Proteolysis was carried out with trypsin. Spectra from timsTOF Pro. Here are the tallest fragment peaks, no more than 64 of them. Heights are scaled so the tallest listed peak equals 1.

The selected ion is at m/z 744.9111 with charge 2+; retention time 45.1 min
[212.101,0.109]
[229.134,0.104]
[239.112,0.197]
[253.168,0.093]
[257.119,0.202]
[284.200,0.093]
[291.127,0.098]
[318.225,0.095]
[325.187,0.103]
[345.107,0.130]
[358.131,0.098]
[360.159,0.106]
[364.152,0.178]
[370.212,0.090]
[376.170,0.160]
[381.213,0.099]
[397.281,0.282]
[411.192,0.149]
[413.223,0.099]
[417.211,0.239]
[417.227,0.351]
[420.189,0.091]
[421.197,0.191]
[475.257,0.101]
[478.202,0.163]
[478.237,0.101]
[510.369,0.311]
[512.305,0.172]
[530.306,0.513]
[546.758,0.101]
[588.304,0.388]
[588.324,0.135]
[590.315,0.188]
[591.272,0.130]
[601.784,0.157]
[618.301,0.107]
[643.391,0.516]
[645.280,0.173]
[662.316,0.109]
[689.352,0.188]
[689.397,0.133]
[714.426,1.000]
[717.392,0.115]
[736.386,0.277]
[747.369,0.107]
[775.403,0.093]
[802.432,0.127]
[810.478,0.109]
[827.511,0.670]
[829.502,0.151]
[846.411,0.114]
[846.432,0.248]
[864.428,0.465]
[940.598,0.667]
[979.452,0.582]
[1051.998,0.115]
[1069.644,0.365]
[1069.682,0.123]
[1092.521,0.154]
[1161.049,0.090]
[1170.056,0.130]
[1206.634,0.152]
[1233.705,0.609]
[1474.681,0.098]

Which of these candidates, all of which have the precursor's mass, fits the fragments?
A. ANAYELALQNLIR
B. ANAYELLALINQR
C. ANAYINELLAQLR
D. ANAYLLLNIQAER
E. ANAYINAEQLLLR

B, that is, ANAYELLALINQR. Matched fragment ions of the b and y series: 7 for A, 11 for B, 2 for C, 2 for D and 2 for E.

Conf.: confident, 99%
Interpreted peaks: 714.43: y6 | 827.51: y7 | 940.60: y8 | 643.39: y5 | 530.31: y4 | 1069.64: y9 | 417.23: y3 | 846.43: b8 | 239.11: b3-H2O | 364.15: internal-AYE | 662.32: b6 | 810.48: y7-NH3 | 775.40: b7 | 420.19: b4